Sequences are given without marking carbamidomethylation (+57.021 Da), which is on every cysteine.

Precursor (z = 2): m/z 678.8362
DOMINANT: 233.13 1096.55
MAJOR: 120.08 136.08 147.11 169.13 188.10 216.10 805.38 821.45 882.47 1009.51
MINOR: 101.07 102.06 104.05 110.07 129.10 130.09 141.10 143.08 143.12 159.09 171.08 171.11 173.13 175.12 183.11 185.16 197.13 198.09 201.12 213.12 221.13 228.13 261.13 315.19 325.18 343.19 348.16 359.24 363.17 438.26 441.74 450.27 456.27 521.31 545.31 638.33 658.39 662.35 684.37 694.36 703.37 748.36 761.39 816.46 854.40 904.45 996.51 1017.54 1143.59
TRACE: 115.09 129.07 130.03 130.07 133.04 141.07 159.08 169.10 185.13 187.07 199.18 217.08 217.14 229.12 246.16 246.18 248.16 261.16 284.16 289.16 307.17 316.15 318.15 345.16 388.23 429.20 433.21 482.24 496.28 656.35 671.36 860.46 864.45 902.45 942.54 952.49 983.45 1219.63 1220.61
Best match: M(ox)ISGMYLGEIAR (prob. 99%)
PTMs: oxidation on M1
Calculated monoisotopic mass: 1355.6577 Da
Error: +0.1 ppm
Cleavages seen: 9 of 11
Precursor neutral mass: 1355.658 Da
Residues the ladder does not order: M1-I2, G8-E9
Fragment ions: y1 at 175.12; y2 at 246.16; y3 at 359.24; y5 at 545.31; y6 at 658.39; y7 at 821.45; y8 at 952.49; y9 at 1009.51; y10 at 1096.55; b2 at 261.13; b3 at 348.16; b2-64 at 197.13; b3-64 at 284.16; a2 at 233.13; immonium E at 102.06; immonium M at 104.05; immonium Y at 136.08

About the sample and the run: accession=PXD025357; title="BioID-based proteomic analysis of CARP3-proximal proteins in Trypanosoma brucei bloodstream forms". The origin of the sample is Trypanosoma brucei. Conditions of this sample: material: cells; time: bloodstream form. Proteolysis: trypsin. Run on Q Exactive. Fragment peaks have been charge-reduced to 1+ wherever their charge could be determined.